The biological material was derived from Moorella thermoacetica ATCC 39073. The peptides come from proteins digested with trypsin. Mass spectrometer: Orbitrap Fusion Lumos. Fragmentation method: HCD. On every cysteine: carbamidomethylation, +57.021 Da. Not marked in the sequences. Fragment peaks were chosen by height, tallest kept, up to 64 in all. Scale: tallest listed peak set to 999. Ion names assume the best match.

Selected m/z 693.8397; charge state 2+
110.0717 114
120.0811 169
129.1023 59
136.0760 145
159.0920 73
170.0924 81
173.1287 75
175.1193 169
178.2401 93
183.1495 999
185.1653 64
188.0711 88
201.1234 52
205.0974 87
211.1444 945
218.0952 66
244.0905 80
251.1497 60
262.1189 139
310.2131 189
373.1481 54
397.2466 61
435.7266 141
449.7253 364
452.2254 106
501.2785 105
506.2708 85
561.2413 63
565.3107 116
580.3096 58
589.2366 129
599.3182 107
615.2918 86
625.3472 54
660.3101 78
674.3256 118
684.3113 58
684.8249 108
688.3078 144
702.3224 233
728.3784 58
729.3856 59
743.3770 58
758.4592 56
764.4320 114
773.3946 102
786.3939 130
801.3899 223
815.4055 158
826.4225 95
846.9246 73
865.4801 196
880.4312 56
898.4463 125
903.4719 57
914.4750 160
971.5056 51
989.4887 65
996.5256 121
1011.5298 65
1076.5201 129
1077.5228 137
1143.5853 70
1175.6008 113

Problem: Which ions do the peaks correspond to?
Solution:
865.4801: y_7
120.0811: immonium F
175.1193: y_1
136.0760: immonium Y
996.5256: y_8
764.4320: y_6
244.0905: b_2
1143.5853: y_9
580.3096: y_4
373.1481: b_3-18

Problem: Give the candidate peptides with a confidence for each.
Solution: ENFMTAIEYLR
Confidence in the match: 0.99

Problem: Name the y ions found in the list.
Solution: y1, y4, y6, y7, y8 and y9.